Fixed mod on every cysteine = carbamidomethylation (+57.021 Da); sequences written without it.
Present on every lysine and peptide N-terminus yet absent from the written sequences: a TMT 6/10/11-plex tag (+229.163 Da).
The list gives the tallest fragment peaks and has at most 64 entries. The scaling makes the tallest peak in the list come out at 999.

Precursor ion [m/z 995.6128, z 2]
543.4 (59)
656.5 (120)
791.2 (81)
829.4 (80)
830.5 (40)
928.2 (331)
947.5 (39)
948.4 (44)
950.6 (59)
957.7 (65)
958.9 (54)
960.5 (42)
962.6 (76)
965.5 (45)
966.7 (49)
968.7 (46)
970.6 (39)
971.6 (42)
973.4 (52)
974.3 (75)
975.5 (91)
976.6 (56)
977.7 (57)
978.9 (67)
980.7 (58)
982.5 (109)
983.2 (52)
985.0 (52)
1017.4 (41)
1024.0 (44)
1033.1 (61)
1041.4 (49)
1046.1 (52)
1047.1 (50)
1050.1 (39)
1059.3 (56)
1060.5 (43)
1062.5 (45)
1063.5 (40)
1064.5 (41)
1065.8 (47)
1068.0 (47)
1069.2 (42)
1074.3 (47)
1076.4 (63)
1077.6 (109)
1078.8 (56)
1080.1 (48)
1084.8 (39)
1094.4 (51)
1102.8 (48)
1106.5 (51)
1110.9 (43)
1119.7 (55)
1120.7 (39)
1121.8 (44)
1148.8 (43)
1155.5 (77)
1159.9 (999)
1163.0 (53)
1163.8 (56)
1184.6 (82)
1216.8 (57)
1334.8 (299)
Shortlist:
#1 ISIIPPSLLPVLSQQR (confidence 60%)
Observed mass: 1989.211 Da
Marked peaks:
* 543.4 = b3
* 656.5 = b4
* 1163.8 = b9
* 1334.8 = y12

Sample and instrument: The biological material was derived from Rattus norvegicus. Recorded for this sample: strain: Han Wistar (RjHan:WI); time: 12 weeks on diet; diet: CDAA and CSAA animals mixed in one TMT plex. Enzymatic digestion was performed using trypsin. How were the spectra acquired? On Orbitrap Fusion Lumos, using CID. Fragment masses are of low resolution, good to about 0.5 m/z.